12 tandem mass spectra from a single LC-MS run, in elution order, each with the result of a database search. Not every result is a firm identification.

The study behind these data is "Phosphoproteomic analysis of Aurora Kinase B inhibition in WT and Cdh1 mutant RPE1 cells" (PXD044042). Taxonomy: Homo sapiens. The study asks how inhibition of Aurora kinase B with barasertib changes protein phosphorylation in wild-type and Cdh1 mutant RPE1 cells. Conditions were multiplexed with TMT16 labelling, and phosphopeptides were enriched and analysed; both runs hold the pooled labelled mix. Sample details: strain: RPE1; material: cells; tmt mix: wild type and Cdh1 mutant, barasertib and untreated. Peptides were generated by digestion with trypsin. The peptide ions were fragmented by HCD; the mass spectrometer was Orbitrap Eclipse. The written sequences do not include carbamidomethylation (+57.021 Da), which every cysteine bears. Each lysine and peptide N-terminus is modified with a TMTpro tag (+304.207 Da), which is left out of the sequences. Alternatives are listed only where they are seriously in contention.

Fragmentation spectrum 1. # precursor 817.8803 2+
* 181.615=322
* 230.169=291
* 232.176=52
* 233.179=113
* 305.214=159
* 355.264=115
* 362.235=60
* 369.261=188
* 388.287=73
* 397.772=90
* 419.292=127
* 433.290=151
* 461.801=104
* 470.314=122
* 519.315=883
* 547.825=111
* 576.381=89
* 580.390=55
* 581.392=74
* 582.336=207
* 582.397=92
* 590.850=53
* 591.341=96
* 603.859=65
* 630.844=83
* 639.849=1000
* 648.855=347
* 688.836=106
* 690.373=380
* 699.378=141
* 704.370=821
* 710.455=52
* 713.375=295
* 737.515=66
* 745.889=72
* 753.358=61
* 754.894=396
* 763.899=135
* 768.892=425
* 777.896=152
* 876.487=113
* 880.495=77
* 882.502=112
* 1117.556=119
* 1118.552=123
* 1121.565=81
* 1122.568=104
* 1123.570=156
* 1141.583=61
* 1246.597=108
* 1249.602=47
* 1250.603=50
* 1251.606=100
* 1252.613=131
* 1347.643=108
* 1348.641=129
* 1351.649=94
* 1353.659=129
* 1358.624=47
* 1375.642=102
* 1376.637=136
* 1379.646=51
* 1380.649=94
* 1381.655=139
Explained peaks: none
Putative peptide: no reliable match
Neutral mass: 1633.746 Da

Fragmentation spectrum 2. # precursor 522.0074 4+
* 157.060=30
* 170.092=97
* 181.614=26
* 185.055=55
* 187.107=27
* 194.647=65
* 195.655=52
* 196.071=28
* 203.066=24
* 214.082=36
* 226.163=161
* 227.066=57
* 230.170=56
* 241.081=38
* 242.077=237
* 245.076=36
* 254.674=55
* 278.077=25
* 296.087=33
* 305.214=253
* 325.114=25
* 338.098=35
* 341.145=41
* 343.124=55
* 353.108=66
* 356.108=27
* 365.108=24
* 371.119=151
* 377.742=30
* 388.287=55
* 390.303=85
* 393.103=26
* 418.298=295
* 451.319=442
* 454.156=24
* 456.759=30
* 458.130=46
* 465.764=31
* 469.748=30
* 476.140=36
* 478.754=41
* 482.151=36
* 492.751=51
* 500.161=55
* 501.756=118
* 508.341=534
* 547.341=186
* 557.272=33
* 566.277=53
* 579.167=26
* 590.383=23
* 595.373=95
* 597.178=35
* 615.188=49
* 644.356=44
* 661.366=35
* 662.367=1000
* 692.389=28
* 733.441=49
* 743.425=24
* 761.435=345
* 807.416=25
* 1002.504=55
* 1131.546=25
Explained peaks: none
Putative peptide: unidentified
Neutral mass: 2084.000 Da

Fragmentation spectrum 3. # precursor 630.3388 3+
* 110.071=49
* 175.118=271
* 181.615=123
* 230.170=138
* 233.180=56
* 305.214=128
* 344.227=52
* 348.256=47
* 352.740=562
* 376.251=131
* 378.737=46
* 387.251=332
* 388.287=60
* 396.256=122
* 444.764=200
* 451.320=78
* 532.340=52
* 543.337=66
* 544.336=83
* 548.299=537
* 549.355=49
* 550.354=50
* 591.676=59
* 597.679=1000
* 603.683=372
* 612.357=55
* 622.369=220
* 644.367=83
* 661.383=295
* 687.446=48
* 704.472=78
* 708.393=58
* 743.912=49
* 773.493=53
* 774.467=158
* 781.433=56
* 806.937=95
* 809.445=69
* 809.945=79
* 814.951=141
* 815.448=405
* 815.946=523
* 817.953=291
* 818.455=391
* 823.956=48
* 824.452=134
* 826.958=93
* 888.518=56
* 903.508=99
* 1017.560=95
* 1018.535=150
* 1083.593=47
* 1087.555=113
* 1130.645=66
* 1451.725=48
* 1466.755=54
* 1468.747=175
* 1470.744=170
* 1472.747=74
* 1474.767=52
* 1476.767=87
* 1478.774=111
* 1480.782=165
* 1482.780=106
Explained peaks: none
Putative peptide: not identified
Neutral mass: 1887.995 Da

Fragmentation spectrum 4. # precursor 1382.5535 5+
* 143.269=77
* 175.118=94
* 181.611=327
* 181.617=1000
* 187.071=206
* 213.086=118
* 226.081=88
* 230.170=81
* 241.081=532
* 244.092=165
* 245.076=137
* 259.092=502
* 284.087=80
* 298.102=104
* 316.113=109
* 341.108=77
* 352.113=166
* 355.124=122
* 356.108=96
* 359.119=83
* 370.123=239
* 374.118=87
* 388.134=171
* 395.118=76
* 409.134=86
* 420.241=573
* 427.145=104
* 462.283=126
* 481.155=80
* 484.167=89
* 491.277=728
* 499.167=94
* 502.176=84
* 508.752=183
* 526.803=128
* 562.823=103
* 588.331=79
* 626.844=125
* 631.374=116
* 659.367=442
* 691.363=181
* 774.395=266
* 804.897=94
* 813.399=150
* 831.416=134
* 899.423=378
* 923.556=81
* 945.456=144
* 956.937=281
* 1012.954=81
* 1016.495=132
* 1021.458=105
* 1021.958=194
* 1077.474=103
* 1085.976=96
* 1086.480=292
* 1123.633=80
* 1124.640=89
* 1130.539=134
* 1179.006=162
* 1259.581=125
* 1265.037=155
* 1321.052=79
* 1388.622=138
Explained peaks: none
Putative peptide: none found
Neutral mass: 6907.731 Da

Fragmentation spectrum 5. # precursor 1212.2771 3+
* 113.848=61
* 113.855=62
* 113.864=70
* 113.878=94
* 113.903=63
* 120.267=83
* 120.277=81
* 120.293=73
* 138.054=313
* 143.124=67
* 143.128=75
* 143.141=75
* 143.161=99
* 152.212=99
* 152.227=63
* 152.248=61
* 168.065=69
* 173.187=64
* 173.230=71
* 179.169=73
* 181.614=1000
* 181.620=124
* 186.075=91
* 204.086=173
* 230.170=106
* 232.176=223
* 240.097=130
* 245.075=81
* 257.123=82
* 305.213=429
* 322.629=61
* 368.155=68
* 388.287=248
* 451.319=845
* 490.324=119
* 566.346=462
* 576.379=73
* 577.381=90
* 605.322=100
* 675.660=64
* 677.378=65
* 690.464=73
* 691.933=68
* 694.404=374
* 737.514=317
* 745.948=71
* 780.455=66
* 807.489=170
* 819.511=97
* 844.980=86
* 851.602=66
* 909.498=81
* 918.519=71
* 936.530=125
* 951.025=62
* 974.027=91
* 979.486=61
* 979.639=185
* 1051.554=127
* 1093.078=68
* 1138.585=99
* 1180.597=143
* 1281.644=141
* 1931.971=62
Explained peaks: none
Putative peptide: unknown
Neutral mass: 3633.809 Da

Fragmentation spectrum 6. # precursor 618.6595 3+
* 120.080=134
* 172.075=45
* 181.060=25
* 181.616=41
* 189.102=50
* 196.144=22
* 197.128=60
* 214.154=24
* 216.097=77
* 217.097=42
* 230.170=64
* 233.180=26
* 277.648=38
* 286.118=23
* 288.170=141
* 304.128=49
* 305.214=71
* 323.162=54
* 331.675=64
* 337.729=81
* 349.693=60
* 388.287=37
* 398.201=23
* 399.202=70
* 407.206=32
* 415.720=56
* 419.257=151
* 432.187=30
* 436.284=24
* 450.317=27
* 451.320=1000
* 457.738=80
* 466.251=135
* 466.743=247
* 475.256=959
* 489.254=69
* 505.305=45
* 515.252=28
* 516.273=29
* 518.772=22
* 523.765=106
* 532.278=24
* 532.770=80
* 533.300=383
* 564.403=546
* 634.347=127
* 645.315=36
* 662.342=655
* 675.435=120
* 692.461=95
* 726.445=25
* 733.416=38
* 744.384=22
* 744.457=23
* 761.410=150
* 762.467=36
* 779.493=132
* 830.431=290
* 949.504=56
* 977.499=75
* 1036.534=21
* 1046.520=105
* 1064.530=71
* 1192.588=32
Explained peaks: none
Putative peptide: unassigned
Neutral mass: 1852.957 Da

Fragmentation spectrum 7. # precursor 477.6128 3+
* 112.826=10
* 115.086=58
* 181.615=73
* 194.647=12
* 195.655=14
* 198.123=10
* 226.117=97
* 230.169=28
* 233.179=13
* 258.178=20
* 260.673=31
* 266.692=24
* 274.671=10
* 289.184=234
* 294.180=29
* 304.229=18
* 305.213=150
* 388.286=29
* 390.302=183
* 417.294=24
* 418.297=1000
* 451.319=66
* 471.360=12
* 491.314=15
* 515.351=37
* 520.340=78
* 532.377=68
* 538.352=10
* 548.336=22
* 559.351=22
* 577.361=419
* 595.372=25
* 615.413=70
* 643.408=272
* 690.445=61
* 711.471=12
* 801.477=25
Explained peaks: y1 +K at 451.319; b1 +L at 418.297; b2 +P at 515.351; b3 +Q at 643.408; y2-H3PO4 at 520.340; y2-H3PO4 2+ at 260.673; y3-H3PO4 at 577.361; y3-H3PO4 2+ at 289.184; y4-H3PO4 at 690.445; a1 at 390.302; a3 at 615.413; int. PQ-CO at 198.123; int. PQ at 226.117; cleaved tag at 305.213
Putative peptide: LPQIGS[Phospho]K
Chance of being right: 95%
Modifications: phosphorylation on S6
Explained intensity: 83%
Neutral mass: 1429.817 Da

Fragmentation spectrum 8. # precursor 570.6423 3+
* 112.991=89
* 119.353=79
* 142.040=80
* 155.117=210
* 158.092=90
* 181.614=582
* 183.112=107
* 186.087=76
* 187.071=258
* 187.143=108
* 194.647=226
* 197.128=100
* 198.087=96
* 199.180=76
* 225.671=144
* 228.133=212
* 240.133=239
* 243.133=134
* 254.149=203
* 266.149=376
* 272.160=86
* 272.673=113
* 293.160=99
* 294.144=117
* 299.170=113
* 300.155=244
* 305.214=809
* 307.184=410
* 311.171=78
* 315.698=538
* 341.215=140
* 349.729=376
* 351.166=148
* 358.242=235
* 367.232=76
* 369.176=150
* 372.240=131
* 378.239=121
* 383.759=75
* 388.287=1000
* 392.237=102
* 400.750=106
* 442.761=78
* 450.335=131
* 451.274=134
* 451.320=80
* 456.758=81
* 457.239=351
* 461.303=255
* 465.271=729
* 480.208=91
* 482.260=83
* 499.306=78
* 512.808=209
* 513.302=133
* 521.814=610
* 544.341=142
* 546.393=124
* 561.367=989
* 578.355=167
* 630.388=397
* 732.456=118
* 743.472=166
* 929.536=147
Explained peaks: none
Putative peptide: no peptide assigned
Neutral mass: 1708.905 Da

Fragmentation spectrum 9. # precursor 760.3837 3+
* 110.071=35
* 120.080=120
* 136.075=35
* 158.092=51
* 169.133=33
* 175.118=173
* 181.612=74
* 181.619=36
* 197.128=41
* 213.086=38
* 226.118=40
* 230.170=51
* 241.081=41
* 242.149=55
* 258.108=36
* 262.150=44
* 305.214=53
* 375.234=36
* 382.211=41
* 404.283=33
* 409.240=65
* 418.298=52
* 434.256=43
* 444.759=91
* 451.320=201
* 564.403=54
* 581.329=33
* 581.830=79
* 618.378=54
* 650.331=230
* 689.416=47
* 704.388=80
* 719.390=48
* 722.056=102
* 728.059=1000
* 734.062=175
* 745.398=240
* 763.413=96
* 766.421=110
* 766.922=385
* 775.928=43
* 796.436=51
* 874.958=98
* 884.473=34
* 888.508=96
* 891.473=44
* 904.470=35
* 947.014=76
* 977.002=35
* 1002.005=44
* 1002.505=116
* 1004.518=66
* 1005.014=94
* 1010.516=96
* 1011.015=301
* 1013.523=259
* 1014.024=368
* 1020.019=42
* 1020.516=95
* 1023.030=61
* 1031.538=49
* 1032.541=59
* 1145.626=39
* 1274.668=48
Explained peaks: y1 +R at 175.118; y2 +S at 262.150; y3 +I at 375.234; b1 +E at 434.256; b3 +TD at 650.331; b4 +L at 763.413; b5 +Q at 891.473; b6 +E at 1020.516; y1-NH3 at 158.092; y10-H3PO4 2+ at 581.329; y13-H3PO4 2+ at 766.421; b4-H2O at 745.398; b6-H2O at 1002.505; Imm-F at 120.080; cleaved tag at 305.214
Putative peptide: ETDLQELFRPFGS[Phospho]ISR
Chance of being right: 95%
Modifications: phosphorylation on S13
Explained intensity: 23%
Neutral mass: 2278.129 Da

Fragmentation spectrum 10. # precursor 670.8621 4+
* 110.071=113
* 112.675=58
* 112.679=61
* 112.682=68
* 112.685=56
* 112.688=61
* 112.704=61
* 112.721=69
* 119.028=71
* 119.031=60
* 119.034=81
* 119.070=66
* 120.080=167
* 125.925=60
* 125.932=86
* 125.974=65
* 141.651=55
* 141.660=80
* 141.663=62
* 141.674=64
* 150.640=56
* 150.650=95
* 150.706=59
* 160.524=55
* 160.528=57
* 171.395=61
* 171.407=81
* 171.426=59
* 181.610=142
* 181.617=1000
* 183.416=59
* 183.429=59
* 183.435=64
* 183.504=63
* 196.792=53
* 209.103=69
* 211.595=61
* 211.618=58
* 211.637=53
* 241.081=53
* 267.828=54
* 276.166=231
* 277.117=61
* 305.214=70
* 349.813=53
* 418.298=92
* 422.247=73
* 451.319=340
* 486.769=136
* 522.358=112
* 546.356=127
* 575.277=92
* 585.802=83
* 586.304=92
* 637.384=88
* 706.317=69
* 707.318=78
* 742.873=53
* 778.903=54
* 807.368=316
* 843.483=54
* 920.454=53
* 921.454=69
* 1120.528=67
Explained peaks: y1 +K at 451.319; y2 +A at 522.358; y3 +D at 637.384; b4 at 807.368; b5 +L at 920.454; b7 +EA at 1120.528; Imm-H at 110.071; Imm-F at 120.080; cleaved tag at 305.214
Putative peptide: EEEDLEALIAHFQTLDAK
Chance of being right: 90%
Modifications: only the fixed ones
Explained intensity: 21%
Neutral mass: 2679.419 Da

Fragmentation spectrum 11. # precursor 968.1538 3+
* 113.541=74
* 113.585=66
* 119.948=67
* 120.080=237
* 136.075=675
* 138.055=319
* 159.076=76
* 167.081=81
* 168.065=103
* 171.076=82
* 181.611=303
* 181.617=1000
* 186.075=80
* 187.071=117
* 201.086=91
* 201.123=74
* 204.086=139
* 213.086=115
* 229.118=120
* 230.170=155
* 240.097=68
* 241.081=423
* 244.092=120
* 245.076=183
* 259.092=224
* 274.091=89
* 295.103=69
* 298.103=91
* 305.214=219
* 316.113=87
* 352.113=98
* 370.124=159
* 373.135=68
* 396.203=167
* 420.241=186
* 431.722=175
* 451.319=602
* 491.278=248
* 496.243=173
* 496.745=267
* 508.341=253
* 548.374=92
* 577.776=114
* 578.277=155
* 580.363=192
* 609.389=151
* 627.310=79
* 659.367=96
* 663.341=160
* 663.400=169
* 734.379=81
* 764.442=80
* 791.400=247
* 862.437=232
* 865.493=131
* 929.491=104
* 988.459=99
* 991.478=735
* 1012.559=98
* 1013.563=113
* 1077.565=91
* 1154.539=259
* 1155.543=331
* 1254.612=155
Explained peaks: none
Putative peptide: unidentified
Neutral mass: 2901.440 Da

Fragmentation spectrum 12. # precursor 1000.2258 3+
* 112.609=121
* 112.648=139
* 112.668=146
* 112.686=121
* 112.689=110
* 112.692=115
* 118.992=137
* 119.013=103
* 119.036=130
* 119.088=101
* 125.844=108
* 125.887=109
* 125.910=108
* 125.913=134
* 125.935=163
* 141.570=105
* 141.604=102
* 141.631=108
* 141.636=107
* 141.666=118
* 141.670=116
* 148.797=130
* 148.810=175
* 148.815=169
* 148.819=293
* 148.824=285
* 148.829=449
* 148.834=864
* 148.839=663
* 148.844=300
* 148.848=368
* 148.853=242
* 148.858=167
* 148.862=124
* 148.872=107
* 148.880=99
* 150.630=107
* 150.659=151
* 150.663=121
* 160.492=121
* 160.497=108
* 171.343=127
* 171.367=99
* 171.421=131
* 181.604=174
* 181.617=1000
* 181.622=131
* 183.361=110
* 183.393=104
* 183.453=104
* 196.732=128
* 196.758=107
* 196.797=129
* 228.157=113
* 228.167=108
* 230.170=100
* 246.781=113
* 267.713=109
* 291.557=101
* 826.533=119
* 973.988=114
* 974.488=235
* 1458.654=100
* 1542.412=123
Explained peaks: y4 at 826.533; b12 2+ at 973.988; b12 2+ isotope at 974.488
Putative peptide: DKDDELSFMEGAIIYVIK
Chance of being right: 60%
Neutral mass: 2997.656 Da